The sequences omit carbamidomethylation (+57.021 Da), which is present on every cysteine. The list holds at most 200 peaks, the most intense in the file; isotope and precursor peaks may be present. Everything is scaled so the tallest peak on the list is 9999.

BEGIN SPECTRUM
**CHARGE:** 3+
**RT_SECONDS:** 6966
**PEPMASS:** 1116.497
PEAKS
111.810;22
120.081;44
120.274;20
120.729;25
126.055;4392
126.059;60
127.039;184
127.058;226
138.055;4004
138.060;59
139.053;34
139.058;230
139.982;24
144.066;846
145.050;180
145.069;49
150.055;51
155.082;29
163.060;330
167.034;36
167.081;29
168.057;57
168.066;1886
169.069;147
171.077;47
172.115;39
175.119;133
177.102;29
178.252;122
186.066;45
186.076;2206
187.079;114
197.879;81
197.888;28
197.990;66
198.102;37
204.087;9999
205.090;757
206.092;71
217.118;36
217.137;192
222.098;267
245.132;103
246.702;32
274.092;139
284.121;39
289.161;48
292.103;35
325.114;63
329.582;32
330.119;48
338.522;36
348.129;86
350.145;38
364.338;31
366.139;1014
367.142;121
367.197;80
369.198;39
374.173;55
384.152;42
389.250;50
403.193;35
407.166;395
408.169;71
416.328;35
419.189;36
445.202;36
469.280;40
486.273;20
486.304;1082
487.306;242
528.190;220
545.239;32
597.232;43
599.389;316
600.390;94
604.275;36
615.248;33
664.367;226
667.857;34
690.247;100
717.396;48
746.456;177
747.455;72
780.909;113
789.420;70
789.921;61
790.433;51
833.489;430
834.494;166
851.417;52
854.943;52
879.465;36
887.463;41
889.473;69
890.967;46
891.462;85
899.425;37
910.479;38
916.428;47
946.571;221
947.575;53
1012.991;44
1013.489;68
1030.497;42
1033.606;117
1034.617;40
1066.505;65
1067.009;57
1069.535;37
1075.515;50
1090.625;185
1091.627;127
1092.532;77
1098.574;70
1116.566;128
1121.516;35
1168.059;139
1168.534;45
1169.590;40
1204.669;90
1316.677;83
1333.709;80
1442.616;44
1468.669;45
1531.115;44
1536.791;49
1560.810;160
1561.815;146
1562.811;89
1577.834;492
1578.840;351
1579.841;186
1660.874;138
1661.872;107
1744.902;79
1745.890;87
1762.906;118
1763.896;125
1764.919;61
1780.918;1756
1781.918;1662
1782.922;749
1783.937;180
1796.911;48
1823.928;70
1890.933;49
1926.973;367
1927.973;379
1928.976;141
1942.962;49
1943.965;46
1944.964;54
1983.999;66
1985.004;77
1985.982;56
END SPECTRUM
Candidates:
1. MIEN[+1768.6395]GSLSFLPTLR at M+1 0.90
PTMs: an N-glycan of composition HexNAc4Hex5Fuc1 on N4; Chemical formula: C138H228N22O70S; Explained intensity: 72%; Bonds covered: 9 of 13; Protein's organism: Homo sapiens; Neutral mass: 3346.469 Da (M+1 peak)
Peaks accounted for:
m/z 204.09: HexNAc
m/z 138.06: HexNAc fragment
m/z 186.08: HexNAc-H2O
m/z 168.07: HexNAc-2H2O
m/z 1780.92: Y1
m/z 1781.92: Y1 iso1
m/z 486.30: y4
m/z 366.14: HexHexNAc
m/z 144.07: HexNAc fragment
m/z 205.09: HexNAc iso1
m/z 1782.92: Y1 iso2
m/z 1577.83: Y0
m/z 833.49: y7
m/z 1927.97: Y1+Fuc iso1
m/z 1926.97: Y1+Fuc
m/z 1578.84: Y0 iso1
m/z 599.39: y5
m/z 487.31: y4 iso1
m/z 139.06: HexNAc fragment iso1
m/z 946.57: y8
m/z 528.19: Hex2HexNAc
m/z 217.14: a2
m/z 1579.84: Y0 iso2
m/z 1090.63: y10
m/z 1783.94: Y1 iso3
m/z 746.46: y6
m/z 834.49: y7 iso1
m/z 169.07: HexNAc-2H2O iso1
m/z 1928.98: Y1+Fuc iso2
m/z 175.12: y1
m/z 1091.63: y10 iso1
m/z 367.14: HexHexNAc iso1
m/z 1033.61: y9
m/z 187.08: HexNAc-H2O iso1
m/z 245.13: b2
m/z 600.39: y5 iso1
m/z 747.46: y6 iso1
m/z 206.09: HexNAc iso2
m/z 947.58: y8 iso1
m/z 145.07: HexNAc fragment iso1
m/z 1034.62: y9 iso1

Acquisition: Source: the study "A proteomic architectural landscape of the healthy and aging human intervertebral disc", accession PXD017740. organism=Homo sapiens. Sample details: material: intervertebral disc; extract: 4M guanidine hydrochloride extract, tryptic peptides; fraction: high pH reversed-phase fraction 2. Peptides were generated by digestion with trypsin. Fragment spectra were generated by HCD and measured on Orbitrap Fusion Lumos.